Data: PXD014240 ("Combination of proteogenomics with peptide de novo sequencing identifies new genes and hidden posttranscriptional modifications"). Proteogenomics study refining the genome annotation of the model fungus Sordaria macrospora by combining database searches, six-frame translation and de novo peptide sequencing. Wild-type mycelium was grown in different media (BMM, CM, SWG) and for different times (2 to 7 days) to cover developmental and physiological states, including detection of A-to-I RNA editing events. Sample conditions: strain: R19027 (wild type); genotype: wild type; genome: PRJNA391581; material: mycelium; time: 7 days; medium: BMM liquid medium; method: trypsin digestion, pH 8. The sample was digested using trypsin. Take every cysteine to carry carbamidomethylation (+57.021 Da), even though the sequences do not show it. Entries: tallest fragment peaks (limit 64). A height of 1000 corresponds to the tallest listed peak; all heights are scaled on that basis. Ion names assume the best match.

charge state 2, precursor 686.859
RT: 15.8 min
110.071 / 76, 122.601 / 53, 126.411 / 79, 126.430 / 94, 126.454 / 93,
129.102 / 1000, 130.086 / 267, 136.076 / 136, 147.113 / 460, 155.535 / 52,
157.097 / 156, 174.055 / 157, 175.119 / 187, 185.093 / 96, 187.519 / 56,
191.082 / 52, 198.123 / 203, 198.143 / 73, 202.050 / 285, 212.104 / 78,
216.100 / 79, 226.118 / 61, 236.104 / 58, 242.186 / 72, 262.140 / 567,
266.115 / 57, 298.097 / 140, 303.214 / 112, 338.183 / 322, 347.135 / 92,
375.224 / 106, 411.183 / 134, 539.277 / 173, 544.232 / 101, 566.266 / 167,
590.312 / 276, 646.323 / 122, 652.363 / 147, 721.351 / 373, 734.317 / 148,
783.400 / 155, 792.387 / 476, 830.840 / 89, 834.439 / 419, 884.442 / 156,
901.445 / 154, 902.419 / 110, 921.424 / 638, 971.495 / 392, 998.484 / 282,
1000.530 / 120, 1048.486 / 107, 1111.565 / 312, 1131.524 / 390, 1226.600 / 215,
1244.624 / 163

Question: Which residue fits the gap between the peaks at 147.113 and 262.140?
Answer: Gap 115.027: aspartate (D), residue mass 115.027.

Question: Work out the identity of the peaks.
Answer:
- y1, 147.113
- y2, 262.140
- y3, 375.224
- y5, 590.312
- y6, 721.351
- y7, 834.439
- y8, 971.495
- y9, 1131.524
- y9²⁺, 566.266
- y10, 1244.624
- b2, 242.186
- b4, 539.277
- b5, 652.363
- b6, 783.400
- b7, 884.442
- b8, 998.484
- b9, 1111.565
- b10, 1226.600
- y1-H2O, 129.102
- y1-NH3, 130.086
- int. TN, 216.100
- int. CH, 298.097
- int. MTN, 347.135
- int. LCH, 411.183
- imm H, 110.071

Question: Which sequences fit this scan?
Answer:
- KLCHLMTNIDK, 0.99

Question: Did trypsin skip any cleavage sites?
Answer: missed=1; after K1.

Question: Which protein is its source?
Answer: isopentenyl-diphosphate Delta-isomerase (SMACR_04800, A0A8S9A3L4), residues 63 to 73.

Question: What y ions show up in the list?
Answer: y1, y2, y3, y5, y6, y7, y8, y9 and y10.